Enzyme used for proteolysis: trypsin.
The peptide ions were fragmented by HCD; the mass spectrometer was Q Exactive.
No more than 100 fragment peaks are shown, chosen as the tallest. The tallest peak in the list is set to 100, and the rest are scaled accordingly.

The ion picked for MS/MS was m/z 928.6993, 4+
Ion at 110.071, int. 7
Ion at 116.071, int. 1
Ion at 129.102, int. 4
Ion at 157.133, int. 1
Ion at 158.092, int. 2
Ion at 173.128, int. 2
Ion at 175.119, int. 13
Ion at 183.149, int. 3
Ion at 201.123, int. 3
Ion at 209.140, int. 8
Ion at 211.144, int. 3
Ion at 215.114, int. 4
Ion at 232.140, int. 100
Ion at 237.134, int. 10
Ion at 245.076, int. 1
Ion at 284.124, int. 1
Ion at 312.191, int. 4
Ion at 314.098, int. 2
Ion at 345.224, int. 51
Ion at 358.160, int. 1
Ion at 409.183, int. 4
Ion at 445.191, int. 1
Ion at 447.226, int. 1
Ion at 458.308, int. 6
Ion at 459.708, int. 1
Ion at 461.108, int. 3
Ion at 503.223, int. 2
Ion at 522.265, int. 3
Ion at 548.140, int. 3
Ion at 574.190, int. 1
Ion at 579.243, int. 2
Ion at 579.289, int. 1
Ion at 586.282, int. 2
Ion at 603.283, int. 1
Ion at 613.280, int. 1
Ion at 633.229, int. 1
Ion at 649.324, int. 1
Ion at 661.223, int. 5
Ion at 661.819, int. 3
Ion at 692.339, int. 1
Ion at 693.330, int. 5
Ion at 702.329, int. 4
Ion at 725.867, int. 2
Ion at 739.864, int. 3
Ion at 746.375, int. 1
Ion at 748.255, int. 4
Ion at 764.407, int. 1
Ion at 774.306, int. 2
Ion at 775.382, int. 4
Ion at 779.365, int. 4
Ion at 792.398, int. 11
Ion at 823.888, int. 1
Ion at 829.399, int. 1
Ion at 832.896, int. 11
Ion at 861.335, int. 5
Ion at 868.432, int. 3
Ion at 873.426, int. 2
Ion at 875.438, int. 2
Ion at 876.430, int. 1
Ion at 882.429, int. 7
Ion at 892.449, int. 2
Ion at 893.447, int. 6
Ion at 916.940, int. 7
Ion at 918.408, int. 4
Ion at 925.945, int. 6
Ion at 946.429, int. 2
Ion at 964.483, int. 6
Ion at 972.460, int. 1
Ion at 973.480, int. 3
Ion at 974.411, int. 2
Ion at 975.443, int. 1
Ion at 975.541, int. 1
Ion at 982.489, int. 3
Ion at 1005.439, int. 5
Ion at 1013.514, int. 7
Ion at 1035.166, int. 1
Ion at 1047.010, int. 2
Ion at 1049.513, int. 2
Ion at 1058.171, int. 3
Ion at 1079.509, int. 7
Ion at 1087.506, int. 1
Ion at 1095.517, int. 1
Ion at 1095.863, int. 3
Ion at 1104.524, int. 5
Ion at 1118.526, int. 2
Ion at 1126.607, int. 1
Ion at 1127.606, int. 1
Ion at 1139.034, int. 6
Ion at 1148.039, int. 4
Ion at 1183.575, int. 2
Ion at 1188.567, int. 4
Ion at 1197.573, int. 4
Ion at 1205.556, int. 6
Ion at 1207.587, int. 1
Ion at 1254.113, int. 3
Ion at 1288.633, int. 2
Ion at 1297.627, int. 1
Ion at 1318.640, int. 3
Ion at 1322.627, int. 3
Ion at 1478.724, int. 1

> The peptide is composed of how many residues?
A total of 36 residues.

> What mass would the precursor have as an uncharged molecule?
Computed: 3710.768 Da. Method: (m/z − 1.00728) × 4.

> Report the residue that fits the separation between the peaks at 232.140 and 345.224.
The spacing of 113.084 matches leucine or isoleucine (L/I), whose residue mass is 113.084.

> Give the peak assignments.
175.119 (y1), 232.140 (y2), 345.224 (y3), 458.308 (y4), 918.408 (y8), 459.708 (y8(2+)), 1005.439 (y9), 503.223 (y9(2+)), 1118.526 (y10), 1205.556 (y11), 603.283 (y11(2+)), 1318.640 (y12), 237.134 (b2), 409.183 (b4), 522.265 (b5), 579.289 (b6), 693.330 (b7), 792.398 (b8), 893.447 (b9), 447.226 (b9(2+)), 964.483 (b10), 1079.509 (b11), 1322.627 (b13), 661.819 (b13(2+)), 1478.724 (b15), 739.864 (b15(2+)), 775.382 (b16(2+)), 832.896 (b17(2+)), 882.429 (b18(2+)), 925.945 (b19(2+)), 982.489 (b20(2+)), 1047.010 (b21(2+)), 1104.524 (b22(2+)), 1148.039 (b23(2+)), 1197.573 (b24(2+)), 1254.113 (b25(2+)), 1297.627 (b26(2+)), 1035.166 (b31(3+)), 158.092 (y1-NH3), 215.114 (y2-NH3), 875.438 (b9-H2O), 823.888 (b17-H2O(2+)), 873.426 (b18-H2O(2+)), 916.940 (b19-H2O(2+)), 973.480 (b20-H2O(2+)), 1095.517 (b22-H2O(2+)), 1139.034 (b23-H2O(2+)), 1188.567 (b24-H2O(2+)), 1288.633 (b26-H2O(2+)), 209.140 (a2), 764.407 (a8), 173.128 (int(VT-CO)), 201.123 (int(VT)), 245.076 (int(ED)), 358.160 (int(IED)), 445.191 (int(SIED)), 461.108 (int(GDHC(triox))), 110.071 (Imm-H)

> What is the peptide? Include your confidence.
HVGDLGNVTADKDGVADVSIEDSVISLSGDHC(triox)IIGR
Match confidence: strong
Other contenders: none in contention